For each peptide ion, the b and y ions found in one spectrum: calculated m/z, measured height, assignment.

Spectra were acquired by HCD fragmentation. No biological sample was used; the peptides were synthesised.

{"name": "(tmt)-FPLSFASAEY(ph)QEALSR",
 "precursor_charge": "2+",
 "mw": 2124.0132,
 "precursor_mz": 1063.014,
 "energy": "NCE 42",
 "productMz": [175.119, 262.151, 375.235, 377.239, 446.272, 474.291, 575.315, 587.375, 674.407, 703.373, 821.476, 892.513, 946.403, 979.545, 1050.582, 1146.483, 1179.625, 1233.515, 1304.552, 1538.652, 1748.789],
 "abundance": [43, 16, 11, 100, 34, 12, 8, 18, 18, 7, 13, 9, 8, 10, 5, 7, 4, 10, 7, 7, 6],
 "annotation": ["y_1", "y_2", "y_3", "b_1", "y_4", "b_2", "y_5", "b_3", "b_4", "y_6", "b_5", "b_6", "y_7", "b_7", "b_8", "y_9", "b_9", "y_10", "y_11", "y_13", "y_15"]}

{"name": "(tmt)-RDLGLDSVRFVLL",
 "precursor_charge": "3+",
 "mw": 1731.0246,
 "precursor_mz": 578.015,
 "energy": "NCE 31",
 "productMz": [251.153, 450.261, 833.524],
 "abundance": [25, 100, 25],
 "annotation": ["b_2^2", "b_6^2", "y_7"]}

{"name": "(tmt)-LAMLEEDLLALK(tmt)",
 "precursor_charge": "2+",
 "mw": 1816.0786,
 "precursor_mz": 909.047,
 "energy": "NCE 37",
 "productMz": [343.254, 376.276, 414.291, 489.360, 545.332, 560.397, 658.416, 673.481, 786.565, 787.459, 901.592, 916.501, 1030.635, 1031.528, 1144.612, 1159.677, 1257.696, 1272.761, 1328.733, 1403.802, 1441.817, 1474.839],
 "abundance": [82, 100, 93, 65, 89, 76, 45, 35, 50, 38, 20, 24, 20, 100, 52, 26, 35, 17, 33, 14, 8, 19],
 "annotation": ["b_1", "y_1", "b_2", "y_2", "b_3", "y_3", "b_4", "y_4", "y_5", "b_5", "y_6", "b_6", "y_7", "b_7", "b_8", "y_8", "b_9", "y_9", "b_10", "y_10", "b_11", "y_11"]}

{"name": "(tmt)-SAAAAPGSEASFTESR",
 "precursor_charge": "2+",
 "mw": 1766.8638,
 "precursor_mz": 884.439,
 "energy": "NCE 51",
 "productMz": [175.119, 262.151, 317.202, 388.239, 391.194, 459.276, 492.241, 530.314, 601.351, 639.310, 726.342, 755.425, 797.379, 842.457],
 "abundance": [35, 35, 72, 88, 4, 100, 3, 65, 36, 2, 1, 3, 2, 1],
 "annotation": ["y_1", "y_2", "b_1", "b_2", "y_3", "b_3", "y_4", "b_4", "b_5", "y_5", "y_6", "b_7", "y_7", "b_8"]}

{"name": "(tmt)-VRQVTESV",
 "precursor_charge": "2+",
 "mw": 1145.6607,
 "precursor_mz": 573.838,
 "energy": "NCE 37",
 "productMz": [118.086, 205.118, 329.239, 334.161, 356.737, 407.261, 435.209, 471.782, 485.340, 515.298, 613.398, 712.467, 813.514, 818.437, 942.557, 1029.589],
 "abundance": [24, 66, 11, 3, 14, 24, 2, 100, 14, 58, 5, 6, 7, 7, 19, 4],
 "annotation": ["y_1", "y_2", "b_1", "y_3", "b_4^2", "b_5^2", "y_4", "b_6^2", "b_2", "b_7^2", "b_3", "b_4", "b_5", "y_7", "b_6", "b_7"]}

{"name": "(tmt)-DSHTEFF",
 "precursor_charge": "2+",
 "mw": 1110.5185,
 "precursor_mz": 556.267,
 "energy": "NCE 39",
 "productMz": [166.086, 313.155, 335.672, 345.197, 400.193, 432.229, 473.727, 569.288, 670.336, 799.378],
 "abundance": [26, 23, 100, 43, 47, 55, 4, 55, 8, 8],
 "annotation": ["y_1", "y_2", "b_4^2", "b_1", "b_5^2", "b_2", "b_6^2", "b_3", "b_4", "b_5"]}

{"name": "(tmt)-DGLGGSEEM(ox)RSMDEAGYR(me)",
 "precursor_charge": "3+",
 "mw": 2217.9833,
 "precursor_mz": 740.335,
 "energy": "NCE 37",
 "productMz": [189.135, 345.197, 352.198, 402.219, 409.219, 480.257, 515.303, 549.753, 572.324, 609.299, 623.271, 629.346, 639.303, 687.792, 716.378, 724.326, 805.853, 845.420, 855.367, 870.374, 905.893, 934.404, 937.904, 942.399, 974.463],
 "abundance": [72, 52, 5, 19, 13, 55, 25, 19, 19, 100, 17, 24, 7, 5, 29, 30, 19, 52, 24, 9, 73, 14, 7, 46, 50],
 "annotation": ["y_1", "b_1", "y_2", "b_2", "y_3", "y_4", "b_3", "y_9^2", "b_4", "y_5", "y_10^2", "b_5", "b_10^2", "y_11^2", "b_6", "y_6", "b_13^2", "b_7", "y_7", "b_14^2", "b_15^2", "b_16^2", "y_17^2", "y_8", "b_8"]}

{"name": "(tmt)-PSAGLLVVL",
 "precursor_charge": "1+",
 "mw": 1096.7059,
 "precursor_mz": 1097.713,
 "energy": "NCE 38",
 "productMz": [414.255, 485.292, 542.314, 655.398, 768.482, 867.550, 966.619],
 "abundance": [23, 22, 62, 100, 90, 40, 10],
 "annotation": ["b_2", "b_3", "b_4", "b_5", "b_6", "b_7", "b_8"]}

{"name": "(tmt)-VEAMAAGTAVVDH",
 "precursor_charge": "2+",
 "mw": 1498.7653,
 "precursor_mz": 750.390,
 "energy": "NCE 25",
 "productMz": [156.077, 271.104, 329.239, 370.172, 458.281, 469.241, 529.318, 540.278, 641.325, 660.359, 698.347, 731.396, 769.384, 802.433, 840.421, 859.455, 960.502, 971.461, 1031.539, 1042.499, 1130.608, 1171.541, 1229.676, 1344.703],
 "abundance": [100, 97, 11, 52, 10, 14, 8, 6, 2, 11, 5, 19, 4, 19, 3, 9, 11, 2, 20, 3, 31, 3, 25, 32],
 "annotation": ["y_1", "y_2", "b_1", "y_3", "b_2", "y_4", "b_3", "y_5", "y_6", "b_4", "y_7", "b_5", "y_8", "b_6", "y_9", "b_7", "b_8", "y_10", "b_9", "y_11", "b_10", "y_12", "b_11", "b_12"]}

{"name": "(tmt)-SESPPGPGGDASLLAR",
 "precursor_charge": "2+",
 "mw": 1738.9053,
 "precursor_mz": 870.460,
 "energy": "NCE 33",
 "productMz": [175.119, 246.156, 317.202, 359.240, 446.245, 472.324, 478.762, 507.272, 533.277, 555.799, 559.356, 604.325, 630.393, 745.420, 784.404, 802.442, 859.463, 938.478, 956.516, 995.500, 1013.537, 1181.564, 1207.643, 1268.596, 1294.675, 1381.680, 1423.718, 1494.764, 1565.801],
 "abundance": [23, 5, 17, 2, 64, 2, 5, 2, 100, 12, 3, 66, 74, 2, 17, 3, 3, 4, 13, 3, 16, 3, 65, 5, 26, 4, 6, 3, 6],
 "annotation": ["y_1", "y_2", "b_1", "y_3", "b_2", "y_4", "y_10^2", "y_11^2", "b_3", "y_12^2", "y_5", "y_13^2", "y_6", "y_7", "b_6", "y_8", "y_9", "b_8", "y_10", "b_9", "y_11", "b_11", "y_13", "b_12", "y_14", "b_13", "y_15", "b_14", "b_15"]}

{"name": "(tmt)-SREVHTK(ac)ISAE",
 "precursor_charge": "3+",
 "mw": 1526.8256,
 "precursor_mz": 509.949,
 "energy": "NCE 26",
 "productMz": [148.060, 219.098, 306.130, 419.214, 419.740, 470.264, 555.317, 611.859, 655.375, 690.893],
 "abundance": [62, 34, 11, 2, 8, 4, 82, 100, 93, 77],
 "annotation": ["y_1", "y_2", "y_3", "y_4", "b_5^2", "b_6^2", "b_7^2", "b_8^2", "b_9^2", "b_10^2"]}

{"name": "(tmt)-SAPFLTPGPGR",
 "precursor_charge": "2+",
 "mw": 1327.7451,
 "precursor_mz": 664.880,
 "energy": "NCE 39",
 "productMz": [175.119, 232.140, 317.202, 329.193, 386.215, 388.239, 483.267, 485.292, 584.315, 632.361, 697.399, 745.445, 844.468, 846.492, 941.520, 1000.567, 1012.557],
 "abundance": [29, 1, 98, 12, 8, 100, 68, 7, 17, 54, 11, 43, 7, 29, 51, 5, 16],
 "annotation": ["y_1", "y_2", "b_1", "y_3", "y_4", "b_2", "y_5", "b_3", "y_6", "b_4", "y_7", "b_5", "y_8", "b_6", "y_9", "b_8", "y_10"]}

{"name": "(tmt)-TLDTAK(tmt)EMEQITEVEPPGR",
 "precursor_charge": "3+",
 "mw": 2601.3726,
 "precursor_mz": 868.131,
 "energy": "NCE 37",
 "productMz": [175.119, 329.193, 331.218, 426.246, 544.839, 555.289, 559.329, 609.361, 654.357, 660.377, 674.881, 731.414, 739.402, 783.400, 803.432, 859.974, 884.447, 910.497, 975.019, 997.531, 1022.533, 1024.553, 1089.074, 1125.590, 1214.638, 1254.632],
 "abundance": [12, 4, 11, 100, 9, 7, 30, 19, 7, 5, 9, 4, 21, 5, 30, 21, 14, 8, 10, 6, 9, 5, 9, 5, 4, 4],
 "annotation": ["y_1", "y_3", "b_1", "y_4", "b_6^2", "y_5", "b_3", "b_7^2", "y_6", "b_4", "b_8^2", "b_5", "b_9^2", "y_7", "b_10^2", "b_11^2", "y_8", "b_12^2", "b_13^2", "y_9", "y_16^2", "b_14^2", "b_15^2", "y_10", "b_18^2", "y_11"]}

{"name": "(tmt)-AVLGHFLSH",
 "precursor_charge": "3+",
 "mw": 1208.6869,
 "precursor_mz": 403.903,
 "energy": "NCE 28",
 "productMz": [156.077, 243.109, 301.207, 320.664, 349.174, 354.224, 356.193, 400.276, 405.716, 427.758, 455.251, 484.300, 503.261, 513.360, 527.816, 570.381, 640.320, 697.342, 707.440, 810.426],
 "abundance": [41, 25, 11, 22, 5, 40, 12, 43, 2, 19, 3, 6, 32, 21, 8, 100, 4, 6, 9, 1],
 "annotation": ["y_1", "y_2", "b_1", "y_5^2", "y_6^2", "b_5^2", "y_3", "b_2", "y_7^2", "b_6^2", "y_8^2", "b_7^2", "y_4", "b_3", "b_8^2", "b_4", "y_5", "y_6", "b_5", "y_7"]}